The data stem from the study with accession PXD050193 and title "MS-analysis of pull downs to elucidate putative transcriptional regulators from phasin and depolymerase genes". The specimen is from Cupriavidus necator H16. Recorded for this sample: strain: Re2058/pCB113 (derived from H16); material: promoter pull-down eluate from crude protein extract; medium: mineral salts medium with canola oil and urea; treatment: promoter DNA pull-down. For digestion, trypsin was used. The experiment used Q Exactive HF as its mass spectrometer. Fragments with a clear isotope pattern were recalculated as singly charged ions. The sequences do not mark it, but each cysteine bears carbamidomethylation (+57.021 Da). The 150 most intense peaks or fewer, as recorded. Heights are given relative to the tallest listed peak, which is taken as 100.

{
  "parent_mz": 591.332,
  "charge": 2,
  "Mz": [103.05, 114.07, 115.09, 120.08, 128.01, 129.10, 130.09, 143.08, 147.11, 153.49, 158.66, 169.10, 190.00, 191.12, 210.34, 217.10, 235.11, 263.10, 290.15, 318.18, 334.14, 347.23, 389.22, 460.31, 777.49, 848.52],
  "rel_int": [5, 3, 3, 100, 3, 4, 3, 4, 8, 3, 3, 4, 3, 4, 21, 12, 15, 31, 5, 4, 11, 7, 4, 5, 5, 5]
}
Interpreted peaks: y(1) +K 147.11; y(3) +SL 347.23; y(4) +L 460.31; y(7) +AFV 777.49; y(8) +A 848.52; b(2) +FD 263.10; b(3) +A 334.14; y(1)-H2O 129.10; y(1)-NH3 130.09; a(2) 235.11; internal AA-CO 115.09; internal AA 143.08; internal AAF 290.15; internal AAFV 389.22; immonium F 120.08
Putative peptide: FDAAAFVLSLK
Probability correct: 99%
Modified residues: none | Chemical formula: C57H88N12O15 | Intensity explained: 76% | Bond coverage: 6 of 10 | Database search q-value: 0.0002 | Residues the ladder does not order: F1-D2, A5-V7, S9-L10